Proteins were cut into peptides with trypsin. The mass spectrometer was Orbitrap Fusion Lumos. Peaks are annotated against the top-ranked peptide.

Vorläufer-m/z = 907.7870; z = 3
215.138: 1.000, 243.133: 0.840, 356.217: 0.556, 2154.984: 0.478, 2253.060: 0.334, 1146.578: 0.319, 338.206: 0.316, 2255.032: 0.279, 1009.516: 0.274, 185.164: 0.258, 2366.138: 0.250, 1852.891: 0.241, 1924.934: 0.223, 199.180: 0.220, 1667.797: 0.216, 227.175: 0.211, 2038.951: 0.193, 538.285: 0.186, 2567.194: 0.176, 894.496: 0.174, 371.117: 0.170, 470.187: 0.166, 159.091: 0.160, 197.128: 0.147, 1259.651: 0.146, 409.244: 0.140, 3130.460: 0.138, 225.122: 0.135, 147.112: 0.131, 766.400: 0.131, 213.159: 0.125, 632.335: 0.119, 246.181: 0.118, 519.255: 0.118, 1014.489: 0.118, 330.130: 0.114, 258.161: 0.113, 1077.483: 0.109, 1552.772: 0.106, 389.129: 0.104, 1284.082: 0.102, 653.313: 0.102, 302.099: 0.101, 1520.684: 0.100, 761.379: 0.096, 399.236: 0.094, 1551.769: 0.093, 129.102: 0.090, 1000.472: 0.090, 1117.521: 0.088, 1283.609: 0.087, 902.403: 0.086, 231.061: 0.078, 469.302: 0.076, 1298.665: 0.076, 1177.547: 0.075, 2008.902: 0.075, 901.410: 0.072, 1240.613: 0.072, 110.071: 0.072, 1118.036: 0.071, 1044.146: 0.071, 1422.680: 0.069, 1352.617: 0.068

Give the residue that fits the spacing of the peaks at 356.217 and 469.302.
The match is leucine or isoleucine (L/I): gap 113.085, residue mass 113.084.

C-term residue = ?
Lysine, written K.

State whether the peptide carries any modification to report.
Modifications to report: none.

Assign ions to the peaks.
y(1) +K = 147.112, y(2) +V = 246.181, y(3) +Y = 409.244, y(4) +E = 538.285, y(5) +D = 653.313, y(6) +L = 766.400, y(7) +K = 894.496, y(8) +D = 1009.516, y(9) +H = 1146.578, y(10) +L = 1259.651, y(12) +EY = 1551.769, y(15) +SVD = 1852.891, y(17) +DA = 2038.951, y(18) 2+ +D = 1077.483, y(19) +V = 2253.060, y(20) +L = 2366.138, b(2) +EI = 243.133, b(3) +I = 356.217, b(4) +L = 469.302, y(1)-H2O = 129.102, y(19)-H2O 2+ = 1118.036, b(2)-H2O = 225.122, b(3)-H2O = 338.206, a(2) = 215.138, LV-CO internal = 185.164, II-CO internal = 199.180, LV internal = 213.159, II internal = 227.175, DD internal = 231.061, DDA internal = 302.099, VDD internal = 330.130, DDAS internal = 389.129, immonium H = 110.071, y(12) isotope = 1552.772

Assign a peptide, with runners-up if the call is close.
EIILVDDASVDEYLHDKLDEYVK [0.99]

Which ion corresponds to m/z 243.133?
Ion b(2) is the peak at m/z 243.133: the first 2 residues (EI), charge 1+.

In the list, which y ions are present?
y1, y2, y3, y4, y5, y6, y7, y8, y9, y10, y12, y15, y17, y18, y19 and y20.

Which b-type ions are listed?
b2, b3 and b4.

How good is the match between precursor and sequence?
We calculate m/z 907.7884, so the error is -1.5 ppm.